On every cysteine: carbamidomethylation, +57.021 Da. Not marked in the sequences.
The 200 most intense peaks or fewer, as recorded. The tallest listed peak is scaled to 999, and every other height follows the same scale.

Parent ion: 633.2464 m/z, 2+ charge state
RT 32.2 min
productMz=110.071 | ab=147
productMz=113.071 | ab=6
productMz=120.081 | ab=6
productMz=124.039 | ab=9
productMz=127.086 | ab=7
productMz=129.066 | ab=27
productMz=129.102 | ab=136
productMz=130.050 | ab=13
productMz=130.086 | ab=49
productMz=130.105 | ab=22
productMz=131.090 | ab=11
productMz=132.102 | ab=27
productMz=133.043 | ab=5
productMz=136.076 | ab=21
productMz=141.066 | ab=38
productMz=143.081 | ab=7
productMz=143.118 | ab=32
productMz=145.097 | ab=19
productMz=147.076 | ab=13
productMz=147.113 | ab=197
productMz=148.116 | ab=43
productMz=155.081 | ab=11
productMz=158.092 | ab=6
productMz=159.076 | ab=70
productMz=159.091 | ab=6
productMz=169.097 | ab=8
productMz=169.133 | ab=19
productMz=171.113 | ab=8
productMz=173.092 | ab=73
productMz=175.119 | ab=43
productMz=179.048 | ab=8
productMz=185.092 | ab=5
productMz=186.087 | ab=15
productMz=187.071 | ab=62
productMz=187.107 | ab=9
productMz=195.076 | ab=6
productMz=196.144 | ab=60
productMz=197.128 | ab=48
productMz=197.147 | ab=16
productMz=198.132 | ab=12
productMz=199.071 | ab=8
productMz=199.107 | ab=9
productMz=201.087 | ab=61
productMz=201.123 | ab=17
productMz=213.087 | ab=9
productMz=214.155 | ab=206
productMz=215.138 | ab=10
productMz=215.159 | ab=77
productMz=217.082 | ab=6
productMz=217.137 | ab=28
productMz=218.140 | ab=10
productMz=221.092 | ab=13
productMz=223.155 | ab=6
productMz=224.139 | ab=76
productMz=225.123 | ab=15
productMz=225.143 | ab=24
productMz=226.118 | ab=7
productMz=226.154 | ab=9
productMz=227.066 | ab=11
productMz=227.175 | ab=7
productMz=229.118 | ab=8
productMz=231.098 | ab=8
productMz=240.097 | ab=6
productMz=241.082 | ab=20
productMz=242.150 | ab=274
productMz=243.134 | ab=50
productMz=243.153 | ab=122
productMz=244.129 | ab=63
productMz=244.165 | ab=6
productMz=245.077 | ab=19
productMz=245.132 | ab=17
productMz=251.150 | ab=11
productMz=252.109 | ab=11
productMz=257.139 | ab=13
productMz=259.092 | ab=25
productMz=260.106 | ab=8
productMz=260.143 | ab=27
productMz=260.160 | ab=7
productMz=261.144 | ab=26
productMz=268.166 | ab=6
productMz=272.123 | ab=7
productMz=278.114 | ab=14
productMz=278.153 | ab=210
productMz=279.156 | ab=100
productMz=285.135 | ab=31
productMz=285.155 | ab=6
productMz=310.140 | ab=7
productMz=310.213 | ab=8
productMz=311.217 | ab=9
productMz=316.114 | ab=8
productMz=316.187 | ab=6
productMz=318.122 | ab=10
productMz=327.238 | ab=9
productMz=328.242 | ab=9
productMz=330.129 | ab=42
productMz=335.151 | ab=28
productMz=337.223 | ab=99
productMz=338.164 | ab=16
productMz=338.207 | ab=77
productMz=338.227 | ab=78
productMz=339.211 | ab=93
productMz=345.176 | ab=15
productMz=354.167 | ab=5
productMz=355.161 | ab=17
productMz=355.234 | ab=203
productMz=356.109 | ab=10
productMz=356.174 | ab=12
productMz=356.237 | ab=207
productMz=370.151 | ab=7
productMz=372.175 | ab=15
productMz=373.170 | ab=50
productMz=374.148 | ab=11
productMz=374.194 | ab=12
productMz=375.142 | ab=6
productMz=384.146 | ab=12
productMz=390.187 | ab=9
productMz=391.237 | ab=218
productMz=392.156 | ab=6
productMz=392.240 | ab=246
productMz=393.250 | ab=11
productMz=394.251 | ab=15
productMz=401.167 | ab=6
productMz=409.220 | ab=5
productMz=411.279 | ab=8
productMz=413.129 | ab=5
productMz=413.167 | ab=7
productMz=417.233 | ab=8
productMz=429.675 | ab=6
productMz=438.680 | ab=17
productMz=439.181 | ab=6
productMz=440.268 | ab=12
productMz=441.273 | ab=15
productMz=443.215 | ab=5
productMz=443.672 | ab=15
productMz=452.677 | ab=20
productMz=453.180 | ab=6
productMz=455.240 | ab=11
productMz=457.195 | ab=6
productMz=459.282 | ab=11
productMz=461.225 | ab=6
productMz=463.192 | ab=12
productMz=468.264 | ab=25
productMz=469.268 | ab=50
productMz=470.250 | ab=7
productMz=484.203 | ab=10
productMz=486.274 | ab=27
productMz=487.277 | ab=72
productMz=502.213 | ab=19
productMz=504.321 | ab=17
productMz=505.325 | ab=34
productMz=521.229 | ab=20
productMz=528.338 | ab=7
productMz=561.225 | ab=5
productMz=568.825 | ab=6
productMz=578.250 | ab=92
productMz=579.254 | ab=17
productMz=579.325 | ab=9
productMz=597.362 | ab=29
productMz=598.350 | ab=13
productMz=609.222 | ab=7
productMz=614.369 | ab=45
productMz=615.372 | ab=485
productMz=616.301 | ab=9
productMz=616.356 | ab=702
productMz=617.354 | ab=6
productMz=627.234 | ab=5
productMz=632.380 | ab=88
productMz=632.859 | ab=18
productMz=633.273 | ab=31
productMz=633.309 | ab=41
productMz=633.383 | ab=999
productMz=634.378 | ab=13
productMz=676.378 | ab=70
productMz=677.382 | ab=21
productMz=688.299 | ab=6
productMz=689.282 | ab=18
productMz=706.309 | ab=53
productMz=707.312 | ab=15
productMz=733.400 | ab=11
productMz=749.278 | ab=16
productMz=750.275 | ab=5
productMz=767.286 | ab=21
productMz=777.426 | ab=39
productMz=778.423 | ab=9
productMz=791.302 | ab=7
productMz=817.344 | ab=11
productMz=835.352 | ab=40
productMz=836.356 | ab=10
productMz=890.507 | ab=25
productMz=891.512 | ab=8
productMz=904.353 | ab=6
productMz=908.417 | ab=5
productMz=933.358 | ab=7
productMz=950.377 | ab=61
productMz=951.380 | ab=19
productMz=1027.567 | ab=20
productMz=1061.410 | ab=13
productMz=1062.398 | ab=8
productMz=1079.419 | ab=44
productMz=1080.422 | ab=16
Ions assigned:
175.119: y1
335.151: y2
521.229: y3
578.250: y4
706.309: y5
835.352: y6
950.377: y7
1079.419: y8
187.071: b2
316.114: b3
158.092: y1-NH3
318.122: y2-NH3
561.225: y4-NH3
689.282: y5-NH3
817.344: y6-H2O
933.358: y7-NH3
1061.410: y8-H2O
1062.398: y8-NH3
413.129: b4-H2O
159.076: a2
133.043: imm C(cam)
159.091: imm W
579.254: y4 iso1
707.312: y5 iso1
836.356: y6 iso1
951.380: y7 iso1
1080.422: y8 iso1
Ranking: {"GEEDEQGWCR": "fairly confident, 90%"}
Modified residues: only the fixed ones
Precursor mass error: +0.3 ppm
Explained intensity: 8%
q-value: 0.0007
Source protein: Protein kinase C and casein kinase substrate in neurons protein 1 (PACSIN1, A7MBI0)
Measured neutral mass: 1264.478 Da
Peptide ends: one end was not made by the enzyme
Order taken from the database: G1-E2

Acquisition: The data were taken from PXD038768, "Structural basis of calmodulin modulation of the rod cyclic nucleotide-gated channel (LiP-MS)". Sampled organism(s): Bos taurus. Rod outer segments in LiP buffer, calmodulin titration, 5 min proteinase K or water, boiled, deoxycholate, TCEP/iodoacetamide, trypsin/Lys-C, C18 cleanup; Easy-nLC 1200 C18 120 min gradient, Orbitrap Exploris 480, 41-window DIA; pooled DDA for library. Experimental condition: material: rod outer segment membranes. Digestion enzyme: trypsin. Acquisition details: instrument Orbitrap Exploris 480, fragmentation HCD.